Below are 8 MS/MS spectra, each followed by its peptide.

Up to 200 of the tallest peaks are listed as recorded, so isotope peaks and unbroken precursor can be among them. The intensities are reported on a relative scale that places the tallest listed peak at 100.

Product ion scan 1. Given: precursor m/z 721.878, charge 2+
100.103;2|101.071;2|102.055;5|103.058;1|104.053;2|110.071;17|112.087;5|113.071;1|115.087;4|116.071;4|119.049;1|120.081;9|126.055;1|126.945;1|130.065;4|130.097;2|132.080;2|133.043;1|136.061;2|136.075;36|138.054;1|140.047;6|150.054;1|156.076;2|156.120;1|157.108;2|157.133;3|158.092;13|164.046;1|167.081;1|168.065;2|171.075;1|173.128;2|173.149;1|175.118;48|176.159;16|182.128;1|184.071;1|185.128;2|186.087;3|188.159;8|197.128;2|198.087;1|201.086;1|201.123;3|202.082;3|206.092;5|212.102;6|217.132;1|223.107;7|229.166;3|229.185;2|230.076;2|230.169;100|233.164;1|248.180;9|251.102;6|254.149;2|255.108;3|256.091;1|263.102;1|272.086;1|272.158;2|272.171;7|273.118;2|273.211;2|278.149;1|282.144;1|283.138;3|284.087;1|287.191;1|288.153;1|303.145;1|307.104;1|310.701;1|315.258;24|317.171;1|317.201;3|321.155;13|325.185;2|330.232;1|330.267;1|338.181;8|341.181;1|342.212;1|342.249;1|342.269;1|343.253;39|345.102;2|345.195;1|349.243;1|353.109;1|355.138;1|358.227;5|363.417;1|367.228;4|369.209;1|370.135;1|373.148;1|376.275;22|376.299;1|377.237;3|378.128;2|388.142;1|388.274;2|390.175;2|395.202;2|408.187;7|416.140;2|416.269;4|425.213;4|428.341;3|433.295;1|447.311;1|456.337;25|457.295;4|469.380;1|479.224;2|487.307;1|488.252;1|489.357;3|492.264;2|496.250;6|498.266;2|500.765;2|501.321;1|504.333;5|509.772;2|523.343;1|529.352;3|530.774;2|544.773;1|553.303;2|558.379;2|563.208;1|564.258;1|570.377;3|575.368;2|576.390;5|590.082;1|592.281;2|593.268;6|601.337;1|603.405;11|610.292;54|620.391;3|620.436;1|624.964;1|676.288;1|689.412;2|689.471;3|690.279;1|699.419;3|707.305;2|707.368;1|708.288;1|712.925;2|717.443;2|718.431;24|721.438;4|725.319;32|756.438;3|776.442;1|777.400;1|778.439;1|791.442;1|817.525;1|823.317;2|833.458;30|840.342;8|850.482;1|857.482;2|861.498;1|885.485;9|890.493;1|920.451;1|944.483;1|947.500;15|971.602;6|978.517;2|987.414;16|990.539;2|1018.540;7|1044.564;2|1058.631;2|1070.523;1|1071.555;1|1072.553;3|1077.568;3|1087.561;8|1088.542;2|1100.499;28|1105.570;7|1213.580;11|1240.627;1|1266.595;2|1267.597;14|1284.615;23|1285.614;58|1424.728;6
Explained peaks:
mz,ion
175.118,y1 +R
338.181,y2 +Y
425.213,y3 +S
496.250,y4 +A
610.292,y5 +N
725.319,y6 +D
840.342,y7 +D
987.414,y8 +F
1100.499,y9 +L
343.253,b1 +[+229.1629]-L
456.337,b2 +L
603.405,b3 +F
718.431,b4 +D
833.458,b5 +D
947.500,b6 +N
1018.540,b7 +A
1105.570,b8 +S
157.108,y1-H2O
158.092,y1-NH3
321.155,y2-NH3
408.187,y3-NH3
479.224,y4-NH3
592.281,y5-H2O
593.268,y5-NH3
707.305,y6-H2O
708.288,y6-NH3
823.317,y7-NH3
1087.561,b8-H2O
1088.542,b8-NH3
315.258,a1
428.341,a2
990.539,a7
1077.568,a8
186.087,internal NA
202.082,internal DN-CO
223.107,internal SY-CO
230.076,internal DN
251.102,internal SY
255.108,internal NAS-H2O
263.102,internal FD
273.118,internal NAS
345.102,internal DDN
378.128,internal FDD
388.142,internal DNAS
416.140,internal DDNA
112.087,Imm-R-NH3
120.081,Imm-F
136.075,Imm-Y
230.169,intact tag
Peptide: [+229.1629]-LLFDDNASYR, probability 0.99
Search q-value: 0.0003; Neutral mass: 1441.741 Da

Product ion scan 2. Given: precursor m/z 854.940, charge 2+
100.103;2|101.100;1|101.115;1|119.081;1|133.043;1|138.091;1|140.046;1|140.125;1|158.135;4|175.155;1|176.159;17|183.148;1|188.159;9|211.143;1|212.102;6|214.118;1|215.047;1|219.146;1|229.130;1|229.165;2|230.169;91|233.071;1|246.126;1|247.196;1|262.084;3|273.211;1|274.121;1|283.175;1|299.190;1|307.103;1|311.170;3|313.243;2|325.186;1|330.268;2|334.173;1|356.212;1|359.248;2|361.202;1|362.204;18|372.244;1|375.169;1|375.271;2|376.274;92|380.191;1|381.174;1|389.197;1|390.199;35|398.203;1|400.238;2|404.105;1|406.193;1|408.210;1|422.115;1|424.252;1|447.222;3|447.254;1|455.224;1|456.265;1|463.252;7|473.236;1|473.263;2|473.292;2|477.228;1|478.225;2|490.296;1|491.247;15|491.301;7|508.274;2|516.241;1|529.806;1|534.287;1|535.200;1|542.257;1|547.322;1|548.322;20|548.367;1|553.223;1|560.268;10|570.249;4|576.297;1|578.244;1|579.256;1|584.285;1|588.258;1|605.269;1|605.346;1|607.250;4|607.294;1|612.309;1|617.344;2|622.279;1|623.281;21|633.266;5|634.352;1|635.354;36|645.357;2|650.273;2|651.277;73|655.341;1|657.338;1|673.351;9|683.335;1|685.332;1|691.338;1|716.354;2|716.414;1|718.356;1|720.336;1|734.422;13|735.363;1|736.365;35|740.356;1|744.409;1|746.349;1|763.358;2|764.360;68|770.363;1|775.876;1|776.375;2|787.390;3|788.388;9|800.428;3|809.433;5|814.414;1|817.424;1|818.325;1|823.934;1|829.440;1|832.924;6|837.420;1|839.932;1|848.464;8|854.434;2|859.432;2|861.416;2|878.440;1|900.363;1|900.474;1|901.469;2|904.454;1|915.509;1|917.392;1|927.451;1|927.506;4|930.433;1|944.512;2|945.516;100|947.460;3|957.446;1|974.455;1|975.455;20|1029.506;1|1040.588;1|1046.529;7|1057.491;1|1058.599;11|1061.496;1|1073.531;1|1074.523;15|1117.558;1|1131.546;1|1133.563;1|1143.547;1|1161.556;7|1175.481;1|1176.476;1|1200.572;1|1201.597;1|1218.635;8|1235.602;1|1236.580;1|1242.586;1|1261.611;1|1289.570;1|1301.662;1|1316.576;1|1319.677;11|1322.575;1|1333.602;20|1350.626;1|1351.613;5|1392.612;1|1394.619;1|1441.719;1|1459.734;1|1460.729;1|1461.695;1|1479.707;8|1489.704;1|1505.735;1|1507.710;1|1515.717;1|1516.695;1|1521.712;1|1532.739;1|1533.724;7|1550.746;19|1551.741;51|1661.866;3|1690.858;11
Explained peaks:
mz,ion
376.274,y1 +K[+229.1629]
491.301,y2 +D
548.322,y3 +G
635.354,y4 +S
734.422,y5 +V
848.464,y6 +N
945.516,y7 +P
473.263,y7^2
1058.599,y8 +L
529.806,y8^2
1218.635,y9 +C[+57.0215]
1319.677,y10 +T
390.199,b1 +[+229.1629]-C[+57.0215]
491.247,b2 +T
651.277,b3 +C[+57.0215]
764.360,b4 +L
861.416,b5 +P
975.455,b6 +N
1074.523,b7 +V
1161.556,b8 +S
1333.602,b10 +GD
359.248,y1-NH3
473.292,y2-H2O
617.344,y4-H2O
716.414,y5-H2O
927.506,y7-H2O
1040.588,y8-H2O
1201.597,y9-NH3
1301.662,y10-H2O
473.236,b2-H2O
633.266,b3-H2O
746.349,b4-H2O
957.446,b6-H2O
1057.491,b7-NH3
1143.547,b8-H2O
1200.572,b9-H2O
1316.576,b10-NH3
362.204,a1
463.252,a2
623.281,a3
736.365,a4
947.460,a6
1046.529,a7
1133.563,a8
183.148,internal LP-CO
211.143,internal LP
212.102,internal PN
214.118,internal NV
246.126,internal C[+57.0215]L-CO
262.084,internal TC[+57.0215]
274.121,internal C[+57.0215]L
311.170,internal PNV
325.186,internal LPN
375.169,internal TC[+57.0215]L
398.203,internal PNVS
424.252,internal LPNV
455.224,internal PNVSG
570.249,internal PNVSGD
133.043,Imm-C(cam)
230.169,intact tag
Peptide: [+229.1629]-C[+57.0215]TC[+57.0215]LPNVSGDK[+229.1629], probability 0.99
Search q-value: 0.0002; Neutral mass: 1707.865 Da

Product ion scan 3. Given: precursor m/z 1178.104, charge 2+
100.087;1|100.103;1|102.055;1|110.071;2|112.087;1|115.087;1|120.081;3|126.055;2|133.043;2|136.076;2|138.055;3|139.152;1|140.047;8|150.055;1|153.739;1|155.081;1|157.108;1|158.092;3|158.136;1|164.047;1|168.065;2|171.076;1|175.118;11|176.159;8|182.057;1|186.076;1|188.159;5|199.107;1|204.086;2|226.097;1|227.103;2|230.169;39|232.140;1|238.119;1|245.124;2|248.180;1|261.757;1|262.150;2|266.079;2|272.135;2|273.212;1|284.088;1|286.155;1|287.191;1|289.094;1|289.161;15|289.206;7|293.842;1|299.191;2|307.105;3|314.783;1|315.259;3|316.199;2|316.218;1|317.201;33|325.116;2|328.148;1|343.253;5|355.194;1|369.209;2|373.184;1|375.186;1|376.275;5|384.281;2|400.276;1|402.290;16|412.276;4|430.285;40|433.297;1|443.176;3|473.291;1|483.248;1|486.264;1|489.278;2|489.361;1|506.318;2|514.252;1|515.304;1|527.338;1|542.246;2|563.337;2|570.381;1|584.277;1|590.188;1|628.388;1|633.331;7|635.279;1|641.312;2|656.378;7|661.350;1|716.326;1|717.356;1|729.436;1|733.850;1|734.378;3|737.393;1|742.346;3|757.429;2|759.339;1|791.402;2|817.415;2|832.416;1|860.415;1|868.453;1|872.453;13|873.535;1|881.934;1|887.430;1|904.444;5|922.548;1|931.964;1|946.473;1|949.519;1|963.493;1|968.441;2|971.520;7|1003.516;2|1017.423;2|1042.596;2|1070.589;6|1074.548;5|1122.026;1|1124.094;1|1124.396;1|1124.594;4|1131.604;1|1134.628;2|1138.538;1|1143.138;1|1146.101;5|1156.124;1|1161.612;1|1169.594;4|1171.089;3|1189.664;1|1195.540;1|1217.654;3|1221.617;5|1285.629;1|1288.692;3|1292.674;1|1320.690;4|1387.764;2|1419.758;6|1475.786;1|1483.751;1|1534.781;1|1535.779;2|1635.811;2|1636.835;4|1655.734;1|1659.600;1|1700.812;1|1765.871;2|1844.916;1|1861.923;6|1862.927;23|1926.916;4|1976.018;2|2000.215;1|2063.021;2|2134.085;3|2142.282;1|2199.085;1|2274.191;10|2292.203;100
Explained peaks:
mz,ion
175.118,y1 +R
262.150,y2 +S
489.278,y5 +GGL
633.331,y7 +GS
734.378,y8 +T
968.441,y10 +SM[+15.9949]
1138.538,y12 +AV
1285.629,y13 +F
1483.751,y15 +VV
317.201,b1 +[+229.1629]-S
430.285,b2 +L
527.338,b3 +P
656.378,b4 +E
757.429,b5 +T
872.453,b6 +D
971.520,b7 +V
1070.589,b8 +V
1217.654,b9 +F
1288.692,b10 +A
1387.764,b11 +V
157.108,y1-H2O
158.092,y1-NH3
245.124,y2-NH3
717.356,y8-NH3
817.415,y9-CH4SO
904.444,y10-CH4SO
1003.516,y11-CH4SO
1074.548,y12-CH4SO
1221.617,y13-CH4SO
1320.690,y14-CH4SO
1419.758,y15-CH4SO
1534.781,y16-CH4SO
1861.923,y19-CH4SO
412.276,b2-H2O
289.206,a1
402.290,a2
628.388,a4
729.436,a5
1042.596,a8
1189.664,a9
1146.101,p-CH4SO^2
1169.594,p-NH3^2
328.148,internal PET
443.176,internal PETD
542.246,internal PETDV
641.312,internal PETDVV
102.055,Imm-E
112.087,Imm-R-NH3
120.081,Imm-F
230.169,intact tag
Peptide: [+229.1629]-SLPETDVVFAVSM[+15.9949]TGSGGLSR, probability 0.99
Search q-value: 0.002; Neutral mass: 2354.193 Da

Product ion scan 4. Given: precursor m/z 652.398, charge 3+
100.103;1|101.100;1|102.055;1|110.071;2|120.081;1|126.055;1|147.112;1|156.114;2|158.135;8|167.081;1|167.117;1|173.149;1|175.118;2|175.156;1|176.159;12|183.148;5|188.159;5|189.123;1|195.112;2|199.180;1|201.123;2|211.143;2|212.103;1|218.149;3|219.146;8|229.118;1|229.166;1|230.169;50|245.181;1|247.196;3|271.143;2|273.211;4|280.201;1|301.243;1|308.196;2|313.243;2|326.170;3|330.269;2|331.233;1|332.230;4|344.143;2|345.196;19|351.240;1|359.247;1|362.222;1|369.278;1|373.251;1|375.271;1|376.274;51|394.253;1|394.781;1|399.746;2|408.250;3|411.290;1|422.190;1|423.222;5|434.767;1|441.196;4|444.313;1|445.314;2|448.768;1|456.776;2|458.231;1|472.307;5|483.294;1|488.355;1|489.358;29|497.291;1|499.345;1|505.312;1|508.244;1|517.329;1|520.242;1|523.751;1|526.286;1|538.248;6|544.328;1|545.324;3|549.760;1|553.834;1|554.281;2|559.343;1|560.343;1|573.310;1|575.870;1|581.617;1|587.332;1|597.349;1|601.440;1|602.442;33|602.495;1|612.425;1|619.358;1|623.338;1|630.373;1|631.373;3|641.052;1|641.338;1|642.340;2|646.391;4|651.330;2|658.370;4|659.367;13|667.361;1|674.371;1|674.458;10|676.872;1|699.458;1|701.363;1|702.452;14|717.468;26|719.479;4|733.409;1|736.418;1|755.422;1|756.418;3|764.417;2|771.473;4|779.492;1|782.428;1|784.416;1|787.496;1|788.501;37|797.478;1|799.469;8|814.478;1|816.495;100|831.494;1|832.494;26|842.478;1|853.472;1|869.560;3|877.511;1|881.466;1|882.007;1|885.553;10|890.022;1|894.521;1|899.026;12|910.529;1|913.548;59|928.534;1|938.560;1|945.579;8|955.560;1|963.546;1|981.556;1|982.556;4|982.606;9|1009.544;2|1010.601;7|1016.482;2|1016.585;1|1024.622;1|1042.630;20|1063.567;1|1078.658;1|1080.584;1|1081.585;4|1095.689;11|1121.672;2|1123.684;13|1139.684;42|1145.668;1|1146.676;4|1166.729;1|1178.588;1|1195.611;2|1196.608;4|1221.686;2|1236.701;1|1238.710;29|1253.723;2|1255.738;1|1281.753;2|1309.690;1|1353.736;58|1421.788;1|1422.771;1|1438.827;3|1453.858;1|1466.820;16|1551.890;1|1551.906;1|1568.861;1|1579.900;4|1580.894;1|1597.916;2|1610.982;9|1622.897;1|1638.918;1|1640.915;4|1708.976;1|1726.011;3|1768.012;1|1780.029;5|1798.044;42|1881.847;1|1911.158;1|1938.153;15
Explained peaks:
mz,ion
376.274,y1 +K[+229.1629]
489.358,y2 +I
245.181,y2^2
602.442,y3 +L
717.468,y4 +D
832.494,y5 +D
945.579,y6 +I
1042.630,y7 +P
1139.684,y8 +P
1253.723,y9 +N
1610.982,y10 +K[+229.1629]
345.196,b1 +[+229.1629]-D
702.452,b2 +K[+229.1629]
816.495,b3 +N
913.548,b4 +P
1010.601,b5 +P
1123.684,b6 +I
1238.710,b7 +D
1353.736,b8 +D
1466.820,b9 +L
1579.900,b10 +I
359.247,y1-NH3
699.458,y4-H2O
814.478,y5-H2O
1024.622,y7-H2O
1121.672,y8-H2O
1236.701,y9-NH3
797.478,y10-NH3^2
799.469,b3-NH3
399.746,b3-H2O^2
448.768,b4-NH3^2
497.291,b5-NH3^2
553.834,b6-NH3^2
1221.686,b7-NH3
674.458,a2
788.501,a3
885.553,a4
982.606,a5
1095.689,a6
1438.827,a9
1551.906,a10
646.391,p-H2O^3
167.117,internal PP-CO
183.148,internal PI-CO
195.112,internal PP
201.123,internal ID-CO
211.143,internal PI
212.103,internal NP
229.118,internal ID
308.196,internal PPI
326.170,internal PID
344.143,internal IDD
423.222,internal PPID
441.196,internal PIDD
444.313,internal K[+229.1629]N-CO
472.307,internal K[+229.1629]N
538.248,internal PPIDD
554.281,internal PIDDL
651.330,internal PPIDDL
667.361,internal PIDDLI
230.169,intact tag
1580.894,b10+i
Peptide: [+229.1629]-DK[+229.1629]NPPIDDLIK[+229.1629], probability 0.99
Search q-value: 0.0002; Neutral mass: 1954.172 Da

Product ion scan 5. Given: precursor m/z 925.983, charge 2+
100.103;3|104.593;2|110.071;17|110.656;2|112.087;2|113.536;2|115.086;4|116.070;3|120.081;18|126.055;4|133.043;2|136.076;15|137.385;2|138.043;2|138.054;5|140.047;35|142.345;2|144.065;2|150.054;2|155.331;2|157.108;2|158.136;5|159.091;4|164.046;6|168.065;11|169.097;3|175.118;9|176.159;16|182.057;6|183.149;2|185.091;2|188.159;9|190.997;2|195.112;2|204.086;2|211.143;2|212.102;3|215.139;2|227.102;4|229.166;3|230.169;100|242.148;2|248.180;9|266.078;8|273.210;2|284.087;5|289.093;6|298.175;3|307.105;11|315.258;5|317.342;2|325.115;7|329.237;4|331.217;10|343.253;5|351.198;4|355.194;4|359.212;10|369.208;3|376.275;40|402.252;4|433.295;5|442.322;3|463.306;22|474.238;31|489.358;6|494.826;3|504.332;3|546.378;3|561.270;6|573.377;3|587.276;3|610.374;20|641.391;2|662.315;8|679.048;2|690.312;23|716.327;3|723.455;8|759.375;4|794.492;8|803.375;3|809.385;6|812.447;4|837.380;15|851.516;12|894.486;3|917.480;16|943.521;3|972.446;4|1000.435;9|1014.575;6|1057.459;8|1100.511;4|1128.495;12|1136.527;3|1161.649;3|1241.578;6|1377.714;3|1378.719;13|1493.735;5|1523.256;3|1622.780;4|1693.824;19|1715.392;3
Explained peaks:
mz,ion
376.275,y1 +K[+229.1629]
463.306,y2 +S
610.374,y3 +F
723.455,y4 +L
794.492,y5 +A
851.516,y6 +G
1014.575,y7 +Y
1161.649,y8 +F
1377.714,y10 +SE
359.212,b1 +[+229.1629]-E
474.238,b2 +D
561.270,b3 +S
690.312,b4 +E
837.380,b5 +F
1000.435,b6 +Y
1057.459,b7 +G
1128.495,b8 +A
1241.578,b9 +L
331.217,a1
662.315,a4
809.385,a5
972.446,a6
1100.511,a8
242.148,internal GAL
120.081,Imm-F
136.076,Imm-Y
230.169,intact tag
Peptide: [+229.1629]-EDSEFYGALFSK[+229.1629], probability 0.99
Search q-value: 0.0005; Neutral mass: 1849.951 Da

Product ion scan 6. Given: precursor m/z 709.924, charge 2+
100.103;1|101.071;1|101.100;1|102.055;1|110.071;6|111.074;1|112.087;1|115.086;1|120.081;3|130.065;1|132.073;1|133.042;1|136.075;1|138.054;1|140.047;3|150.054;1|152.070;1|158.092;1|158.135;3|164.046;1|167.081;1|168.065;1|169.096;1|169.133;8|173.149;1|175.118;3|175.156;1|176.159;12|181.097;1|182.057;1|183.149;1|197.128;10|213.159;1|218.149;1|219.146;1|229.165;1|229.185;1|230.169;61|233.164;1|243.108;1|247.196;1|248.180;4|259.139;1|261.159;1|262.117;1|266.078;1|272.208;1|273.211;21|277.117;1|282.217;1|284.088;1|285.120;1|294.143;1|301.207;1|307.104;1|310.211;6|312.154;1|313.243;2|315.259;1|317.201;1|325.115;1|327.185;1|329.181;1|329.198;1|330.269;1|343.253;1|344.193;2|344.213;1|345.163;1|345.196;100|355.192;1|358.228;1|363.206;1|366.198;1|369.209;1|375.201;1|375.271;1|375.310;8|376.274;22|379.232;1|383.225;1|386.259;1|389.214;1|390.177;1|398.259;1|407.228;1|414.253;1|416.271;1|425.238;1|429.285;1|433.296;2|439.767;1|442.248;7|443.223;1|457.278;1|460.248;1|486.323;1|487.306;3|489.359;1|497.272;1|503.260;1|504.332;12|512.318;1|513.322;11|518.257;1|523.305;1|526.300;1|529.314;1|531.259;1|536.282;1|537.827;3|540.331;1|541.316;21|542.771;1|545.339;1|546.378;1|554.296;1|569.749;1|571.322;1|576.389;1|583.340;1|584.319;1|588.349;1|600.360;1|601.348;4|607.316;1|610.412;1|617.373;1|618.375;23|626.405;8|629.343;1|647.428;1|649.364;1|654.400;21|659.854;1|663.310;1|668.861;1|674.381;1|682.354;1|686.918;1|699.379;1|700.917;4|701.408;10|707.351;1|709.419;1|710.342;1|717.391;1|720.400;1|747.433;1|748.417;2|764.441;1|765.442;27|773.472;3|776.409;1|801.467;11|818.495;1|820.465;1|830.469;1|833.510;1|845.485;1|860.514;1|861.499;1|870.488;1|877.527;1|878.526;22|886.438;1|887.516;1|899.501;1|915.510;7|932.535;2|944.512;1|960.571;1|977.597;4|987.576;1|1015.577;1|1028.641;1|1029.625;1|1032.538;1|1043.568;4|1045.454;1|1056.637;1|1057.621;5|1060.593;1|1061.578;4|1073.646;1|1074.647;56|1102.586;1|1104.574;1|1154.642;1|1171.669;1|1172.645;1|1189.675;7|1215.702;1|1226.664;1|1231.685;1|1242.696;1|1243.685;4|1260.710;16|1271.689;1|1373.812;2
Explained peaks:
mz,ion
376.274,y1 +K[+229.1629]
504.332,y2 +Q
618.375,y3 +N
765.442,y4 +F
383.225,y4^2
878.526,y5 +L
439.767,y5^2
977.597,y6 +V
1074.647,y7 +P
537.827,y7^2
345.196,b1 +[+229.1629]-D
442.248,b2 +P
541.316,b3 +V
654.400,b4 +L
801.467,b5 +F
915.510,b6 +N
1043.568,b7 +Q
486.323,y2-H2O
487.306,y2-NH3
600.360,y3-H2O
601.348,y3-NH3
747.433,y4-H2O
748.417,y4-NH3
861.499,y5-NH3
960.571,y6-NH3
1057.621,y7-NH3
529.314,y7-NH3^2
523.305,b3-H2O
317.201,a1
414.253,a2
513.322,a3
626.405,a4
773.472,a5
887.516,a6
1015.577,a7
700.917,p-H2O^2
701.408,p-NH3^2
169.133,internal PV-CO
197.128,internal PV
213.159,internal VL
233.164,internal LF-CO
243.108,internal NQ
261.159,internal LF
262.117,internal FN
310.211,internal PVL
375.201,internal LFN
390.177,internal FNQ
457.278,internal PVLF
503.260,internal LFNQ
571.322,internal PVLFN
699.379,internal PVLFNQ
101.071,Imm-Q
120.081,Imm-F
230.169,intact tag
Peptide: [+229.1629]-DPVLFNQK[+229.1629], probability 0.99
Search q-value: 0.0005; Neutral mass: 1417.833 Da

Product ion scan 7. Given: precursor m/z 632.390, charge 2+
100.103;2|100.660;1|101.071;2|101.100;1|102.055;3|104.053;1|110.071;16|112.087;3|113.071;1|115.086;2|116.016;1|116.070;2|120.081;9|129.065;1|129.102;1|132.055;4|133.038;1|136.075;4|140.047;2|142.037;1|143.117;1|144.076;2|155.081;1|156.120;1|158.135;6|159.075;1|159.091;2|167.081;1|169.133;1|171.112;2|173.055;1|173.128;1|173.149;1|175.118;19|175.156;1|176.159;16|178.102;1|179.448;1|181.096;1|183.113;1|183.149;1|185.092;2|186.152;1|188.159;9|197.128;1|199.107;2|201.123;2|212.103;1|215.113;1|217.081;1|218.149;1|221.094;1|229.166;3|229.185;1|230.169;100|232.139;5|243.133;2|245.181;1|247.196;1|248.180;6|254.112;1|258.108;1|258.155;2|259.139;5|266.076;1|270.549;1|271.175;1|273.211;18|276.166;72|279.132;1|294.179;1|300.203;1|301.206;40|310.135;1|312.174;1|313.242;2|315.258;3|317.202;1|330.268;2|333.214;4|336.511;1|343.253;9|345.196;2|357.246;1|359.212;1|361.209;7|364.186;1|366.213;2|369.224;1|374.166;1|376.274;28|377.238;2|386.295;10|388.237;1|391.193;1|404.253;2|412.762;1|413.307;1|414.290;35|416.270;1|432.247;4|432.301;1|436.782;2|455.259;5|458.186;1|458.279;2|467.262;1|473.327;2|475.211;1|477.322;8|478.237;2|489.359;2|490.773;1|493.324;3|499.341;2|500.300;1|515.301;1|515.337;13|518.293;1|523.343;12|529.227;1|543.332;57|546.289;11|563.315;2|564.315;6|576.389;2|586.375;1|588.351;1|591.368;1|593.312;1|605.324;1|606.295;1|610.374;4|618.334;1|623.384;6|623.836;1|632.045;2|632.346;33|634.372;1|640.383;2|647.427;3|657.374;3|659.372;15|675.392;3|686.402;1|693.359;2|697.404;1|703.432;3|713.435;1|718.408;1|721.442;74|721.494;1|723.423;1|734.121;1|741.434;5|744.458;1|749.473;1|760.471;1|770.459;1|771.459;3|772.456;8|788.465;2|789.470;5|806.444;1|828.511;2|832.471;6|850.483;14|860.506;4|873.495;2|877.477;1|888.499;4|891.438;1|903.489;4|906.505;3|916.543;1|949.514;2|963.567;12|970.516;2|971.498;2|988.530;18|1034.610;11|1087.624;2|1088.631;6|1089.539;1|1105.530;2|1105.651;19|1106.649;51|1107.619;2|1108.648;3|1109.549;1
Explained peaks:
mz,ion
376.274,y1 +K[+229.1629]
523.343,y2 +F
721.442,y4 +PT
850.483,y5 +E
963.567,y6 +L
301.206,b1 +[+229.1629]-A
414.290,b2 +L
543.332,b3 +E
640.383,b4 +P
741.434,b5 +T
888.499,b6 +F
703.432,y4-H2O
832.471,y5-H2O
723.423,b5-H2O
273.211,a1
386.295,a2
515.337,a3
713.435,a5
860.506,a6
623.384,p-H2O^2
102.055,Imm-E
120.081,Imm-F
230.169,intact tag
Peptide: [+229.1629]-ALEPTFK[+229.1629], probability 0.98
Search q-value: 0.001; Neutral mass: 1262.765 Da

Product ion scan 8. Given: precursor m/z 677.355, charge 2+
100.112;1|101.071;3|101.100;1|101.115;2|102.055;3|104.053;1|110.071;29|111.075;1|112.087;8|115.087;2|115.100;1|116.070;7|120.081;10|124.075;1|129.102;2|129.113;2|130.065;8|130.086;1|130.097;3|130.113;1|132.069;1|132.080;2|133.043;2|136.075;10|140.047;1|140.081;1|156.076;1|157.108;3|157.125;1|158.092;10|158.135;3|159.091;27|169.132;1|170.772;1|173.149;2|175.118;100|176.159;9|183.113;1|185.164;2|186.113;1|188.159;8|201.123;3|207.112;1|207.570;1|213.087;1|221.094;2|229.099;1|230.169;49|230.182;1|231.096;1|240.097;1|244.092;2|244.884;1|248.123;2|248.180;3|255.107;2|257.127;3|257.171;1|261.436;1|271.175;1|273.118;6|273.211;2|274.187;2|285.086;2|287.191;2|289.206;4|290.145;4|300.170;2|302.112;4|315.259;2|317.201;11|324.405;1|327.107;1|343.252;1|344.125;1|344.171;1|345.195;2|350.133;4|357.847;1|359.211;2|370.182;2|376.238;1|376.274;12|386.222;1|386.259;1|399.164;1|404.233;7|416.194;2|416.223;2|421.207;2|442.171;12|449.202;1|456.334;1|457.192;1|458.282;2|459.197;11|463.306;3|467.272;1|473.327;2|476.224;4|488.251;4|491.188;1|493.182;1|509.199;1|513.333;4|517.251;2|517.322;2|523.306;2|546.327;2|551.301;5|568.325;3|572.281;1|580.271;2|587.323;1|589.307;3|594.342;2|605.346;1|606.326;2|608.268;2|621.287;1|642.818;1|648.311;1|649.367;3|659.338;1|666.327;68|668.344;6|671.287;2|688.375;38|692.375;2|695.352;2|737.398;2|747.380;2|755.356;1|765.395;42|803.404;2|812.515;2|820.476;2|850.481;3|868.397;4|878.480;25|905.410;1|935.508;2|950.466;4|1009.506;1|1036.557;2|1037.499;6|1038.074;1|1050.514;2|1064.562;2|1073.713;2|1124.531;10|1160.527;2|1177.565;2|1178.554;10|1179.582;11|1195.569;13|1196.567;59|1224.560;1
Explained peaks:
mz,ion
175.118,y1 +R
290.145,y2 +D
476.224,y3 +W
589.307,y4 +I
688.375,y5 +V
803.404,y6 +D
950.466,y7 +F
1037.499,y8 +S
317.201,b1 +[+229.1629]-S
404.233,b2 +S
551.301,b3 +F
666.327,b4 +D
765.395,b5 +V
878.480,b6 +I
1064.562,b7 +W
1179.582,b8 +D
157.108,y1-H2O
158.092,y1-NH3
273.118,y2-NH3
459.197,y3-NH3
572.281,y4-NH3
386.222,b2-H2O
648.311,b4-H2O
747.380,b5-H2O
289.206,a1
376.238,a2
523.306,a3
737.398,a5
850.481,a6
1036.557,a7
668.344,p-H2O^2
300.170,internal IW
302.112,internal WD
350.133,internal SFD
449.202,internal SFDV
112.087,Imm-R-NH3
120.081,Imm-F
129.113,Imm-R
159.091,Imm-W
230.169,intact tag
Peptide: [+229.1629]-SSFDVIWDR, probability 0.99
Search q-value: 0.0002; Neutral mass: 1352.695 Da

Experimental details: Sample from Nematostella vectensis. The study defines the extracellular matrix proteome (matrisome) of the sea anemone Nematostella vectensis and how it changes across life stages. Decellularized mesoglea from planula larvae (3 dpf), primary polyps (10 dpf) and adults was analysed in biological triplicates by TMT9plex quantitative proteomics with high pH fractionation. enzyme=trypsin. Spectra from Q Exactive.